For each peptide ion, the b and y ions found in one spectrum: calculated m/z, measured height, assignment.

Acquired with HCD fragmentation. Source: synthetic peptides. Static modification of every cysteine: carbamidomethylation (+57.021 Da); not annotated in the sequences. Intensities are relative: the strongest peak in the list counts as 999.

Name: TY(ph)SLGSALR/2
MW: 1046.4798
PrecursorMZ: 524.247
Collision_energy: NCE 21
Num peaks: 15
175.1190 110 y(1)
288.2030 70 y(2)
345.0846 789 b(2)
359.2401 110 y(3)
432.1166 270 b(3)
446.2722 150 y(4)
503.2936 719 y(5)
545.2007 250 b(4)
602.2222 40 b(5)
616.3777 210 y(6)
689.2542 20 b(6)
703.4097 999 y(7)
760.2913 20 b(7)
873.3754 40 b(8)
946.4394 100 y(8)

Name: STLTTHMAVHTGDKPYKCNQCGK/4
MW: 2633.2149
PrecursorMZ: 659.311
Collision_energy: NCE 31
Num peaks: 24
147.1128 105 y(1)
189.0870 245 b(2)
204.1343 140 y(2)
364.1649 140 y(3)
564.9242 175 y(14)+++
577.7577 88 y(9)++
641.8052 350 y(10)++
665.3062 88 y(17)+++
710.9925 438 y(18)+++
727.8294 70 y(12)++
744.6751 315 y(19)+++
766.2971 158 y(6)
772.3658 228 b(7)
778.3532 999 y(13)++
811.0366 105 b(21)+++
816.0523 438 y(21)+++
843.4029 105 b(8)
846.8827 193 y(14)++
894.3920 88 y(7)
896.4169 88 y(15)++
931.9354 140 y(16)++
942.4713 123 b(9)
997.4557 245 y(17)++
1154.5082 193 y(9)

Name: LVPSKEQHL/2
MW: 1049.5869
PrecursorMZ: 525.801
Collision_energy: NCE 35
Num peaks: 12
213.1598 130 b(2)
269.1608 140 y(2)
327.6821 20 y(5)++
371.1981 60 y(6)++
397.2194 70 y(3)
419.7245 999 y(7)++
469.2587 30 y(8)++
525.3395 230 b(5)
526.2620 80 y(4)
654.3569 150 y(5)
741.3890 310 y(6)
838.4418 579 y(7)

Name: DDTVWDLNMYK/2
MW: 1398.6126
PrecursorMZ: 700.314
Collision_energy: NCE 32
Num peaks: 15
147.1128 90 y(1)
231.0612 390 b(2)
310.1761 160 y(2)
332.1089 500 b(3)
431.1772 70 b(4)
441.2166 140 y(3)
555.2595 150 y(4)
617.2566 10 b(5)
668.3436 250 y(5)
783.3705 300 y(6)
845.3676 10 b(7)
969.4499 999 y(7)
1068.5183 140 y(8)
1169.5659 40 y(9)
1284.5929 20 y(10)

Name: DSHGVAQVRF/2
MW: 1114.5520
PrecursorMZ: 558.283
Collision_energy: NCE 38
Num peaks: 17
166.0863 30 y(1)
203.0663 20 b(2)
322.1874 60 y(2)
340.1252 180 b(3)
397.1466 250 b(4)
421.2558 50 y(3)
457.2538 539 y(8)++
475.7438 30 b(9)++
496.2150 70 b(5)
500.7698 60 y(9)++
549.3143 70 y(4)
567.2521 30 b(6)
620.3515 360 y(5)
695.3107 20 b(7)
719.4199 200 y(6)
776.4413 999 y(7)
913.5002 40 y(8)

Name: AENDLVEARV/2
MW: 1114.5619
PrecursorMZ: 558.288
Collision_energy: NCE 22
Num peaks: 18
118.0863 20 y(1)
201.0870 529 b(2)
274.1874 110 y(2)
315.1299 120 b(3)
345.2245 240 y(3)
430.1569 290 b(4)
458.2484 260 y(8)++
474.2671 849 y(4)
499.7487 360 b(9)++
522.7697 90 y(9)++
543.2409 370 b(5)
573.3355 999 y(5)
642.3093 210 b(6)
686.4196 290 y(6)
771.3519 50 b(7)
801.4465 190 y(7)
842.3890 30 b(8)
915.4894 490 y(8)

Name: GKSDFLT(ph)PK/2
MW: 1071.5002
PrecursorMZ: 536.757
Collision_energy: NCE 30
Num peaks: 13
147.1128 210 y(1)
186.1237 589 b(2)
244.1656 639 y(2)
273.1557 60 b(3)
388.1827 100 b(4)
425.1796 130 y(3)
508.2466 80 y(8)++
535.2511 40 b(5)
538.2637 60 y(4)
648.3351 80 b(6)
685.3320 170 y(5)
800.3590 170 y(6)
887.3911 999 y(7)

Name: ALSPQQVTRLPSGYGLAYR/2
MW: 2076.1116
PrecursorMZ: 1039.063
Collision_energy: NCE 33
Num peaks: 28
175.1190 669 y(1)
185.1284 170 b(2)
272.1605 50 b(3)
338.1823 50 y(2)
409.2194 50 y(3)
579.3250 100 y(5)
625.3304 50 b(6)
626.8435 30 y(11)++
677.3673 100 y(12)++
724.3988 90 b(7)
726.9016 50 y(13)++
742.3882 50 y(6)
778.4150 40 b(15)++
790.9308 50 y(14)++
799.4097 90 y(7)
834.9570 40 b(16)++
886.4418 150 y(8)
903.4865 330 y(16)++
947.0025 130 y(17)++
952.0073 40 b(18)++
981.5476 260 b(9)
983.4945 999 y(9)
1003.5446 40 y(18)++
1094.6317 240 b(10)
1096.5786 340 y(10)
1278.7164 30 b(12)
1555.8228 30 b(15)
1739.9438 30 b(17)

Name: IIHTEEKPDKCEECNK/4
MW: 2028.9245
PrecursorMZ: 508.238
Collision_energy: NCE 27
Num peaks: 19
147.1128 15 y(1)
227.1754 89 b(2)
364.2343 60 b(3)
393.8305 45 y(9)+++
426.2347 15 b(7)++
479.5430 45 y(11)+++
484.2022 30 y(7)++
550.2290 30 y(4)
556.2397 104 y(13)+++
590.2421 343 y(9)++
594.3246 45 b(5)
601.9261 999 y(14)+++
639.6207 239 y(15)+++
654.2896 15 y(10)++
676.3373 30 b(11)++
679.2715 15 y(5)
723.3672 45 b(6)
783.3322 30 y(12)++
833.8560 75 y(13)++

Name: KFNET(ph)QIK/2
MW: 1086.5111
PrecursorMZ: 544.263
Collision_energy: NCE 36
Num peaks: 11
147.1128 999 y(1)
260.1969 375 y(2)
276.1707 187 b(2)
388.2554 219 y(3)
390.2136 94 b(3)
519.2562 156 b(4)
569.2695 62 y(4)
812.3550 125 y(6)
828.3287 31 b(6)
941.4128 31 b(7)
959.4234 187 y(7)

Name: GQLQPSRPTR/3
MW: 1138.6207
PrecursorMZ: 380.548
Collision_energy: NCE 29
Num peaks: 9
175.1190 90 y(1)
186.0873 250 b(2)
299.1714 40 b(3)
308.6799 30 y(5)++
357.2063 829 y(6)++
373.2194 100 y(3)
421.2356 290 y(7)++
477.7776 999 y(8)++
713.4053 100 y(6)

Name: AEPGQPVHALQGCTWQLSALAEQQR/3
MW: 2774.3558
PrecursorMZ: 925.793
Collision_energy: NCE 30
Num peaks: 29
175.1190 90 y(1)
201.0870 100 b(2)
303.1775 50 y(2)
431.2361 140 y(3)
483.2198 50 b(5)
560.2787 210 y(4)
631.3158 420 y(5)
679.3409 30 b(7)
744.3999 390 y(6)
815.4370 380 y(7)
816.8830 30 b(15)++
880.9123 60 b(16)++
887.4370 50 b(9)
888.4283 10 y(15)++
902.4690 999 y(8)
937.4543 30 b(17)++
1000.5211 50 b(10)
1015.5531 629 y(9)
1049.0183 40 y(18)++
1128.5796 60 b(11)
1143.6117 280 y(10)
1147.0790 40 y(20)++
1185.6011 30 b(12)
1288.1454 90 y(23)++
1329.6909 80 y(11)
1345.6317 40 b(13)
1430.7386 40 y(12)
1446.6794 40 b(14)
1632.7588 10 b(15)

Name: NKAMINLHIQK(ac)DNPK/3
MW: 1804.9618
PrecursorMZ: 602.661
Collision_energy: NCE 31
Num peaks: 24
147.1128 60 y(1)
243.1452 120 b(2)
244.1656 210 y(2)
314.1823 110 b(3)
358.2085 80 y(3)
445.2228 20 b(4)
461.7500 60 b(8)++
473.2354 20 y(4)
511.2749 130 y(8)++
558.3068 20 b(5)
567.8170 50 y(9)++
624.8384 140 y(10)++
643.3409 80 y(5)
681.3804 250 y(11)++
724.8876 20 b(12)++
746.9007 529 y(12)++
771.3995 210 y(6)
782.4193 999 y(13)++
785.4338 50 b(7)
884.4836 290 y(7)
922.4927 20 b(8)
1021.5425 190 y(8)
1134.6266 20 y(9)
1248.6696 60 y(10)